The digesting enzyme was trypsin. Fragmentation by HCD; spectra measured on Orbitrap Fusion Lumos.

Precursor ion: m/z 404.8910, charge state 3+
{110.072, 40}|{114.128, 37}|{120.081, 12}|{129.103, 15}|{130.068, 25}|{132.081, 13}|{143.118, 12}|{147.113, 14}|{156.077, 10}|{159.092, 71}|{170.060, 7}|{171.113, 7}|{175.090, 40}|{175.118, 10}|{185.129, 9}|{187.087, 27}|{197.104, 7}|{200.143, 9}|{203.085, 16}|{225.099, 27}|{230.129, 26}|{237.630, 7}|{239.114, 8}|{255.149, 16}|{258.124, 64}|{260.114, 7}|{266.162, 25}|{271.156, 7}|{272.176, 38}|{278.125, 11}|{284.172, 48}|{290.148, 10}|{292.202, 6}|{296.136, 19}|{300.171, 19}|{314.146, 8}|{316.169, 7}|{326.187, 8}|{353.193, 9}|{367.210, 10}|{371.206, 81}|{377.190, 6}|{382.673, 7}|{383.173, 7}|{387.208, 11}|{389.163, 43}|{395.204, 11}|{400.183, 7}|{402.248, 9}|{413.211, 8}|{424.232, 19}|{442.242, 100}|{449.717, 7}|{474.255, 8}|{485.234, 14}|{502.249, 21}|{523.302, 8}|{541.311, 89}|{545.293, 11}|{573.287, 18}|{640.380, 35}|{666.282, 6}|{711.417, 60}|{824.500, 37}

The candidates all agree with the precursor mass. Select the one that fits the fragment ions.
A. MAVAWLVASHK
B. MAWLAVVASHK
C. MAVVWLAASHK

Answer: B (MAWLAVVASHK).

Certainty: 99%
What each peak is:
m/z 147.113: y1
m/z 284.172: y2
m/z 371.206: y3
m/z 442.242: y4
m/z 541.311: y5
m/z 271.156: y5(2+)
m/z 640.380: y6
m/z 711.417: y7
m/z 824.500: y8
m/z 203.085: b2
m/z 389.163: b3
m/z 502.249: b4
m/z 573.287: b5
m/z 129.103: y1-H2O
m/z 266.162: y2-H2O
m/z 353.193: y3-H2O
m/z 424.232: y4-H2O
m/z 523.302: y5-H2O
m/z 175.090: a2
m/z 474.255: a4
m/z 545.293: a5
m/z 143.118: internal AV-CO
m/z 171.113: internal AV
m/z 185.129: internal LA
m/z 197.104: internal SH-CO
m/z 225.099: internal SH
m/z 230.129: internal AW-CO
m/z 258.124: internal AW
m/z 272.176: internal WL-CO
m/z 278.125: internal ASH-H2O
m/z 296.136: internal ASH
m/z 300.171: internal WL
m/z 395.204: internal VASH
m/z 110.072: immonium H
m/z 159.092: immonium W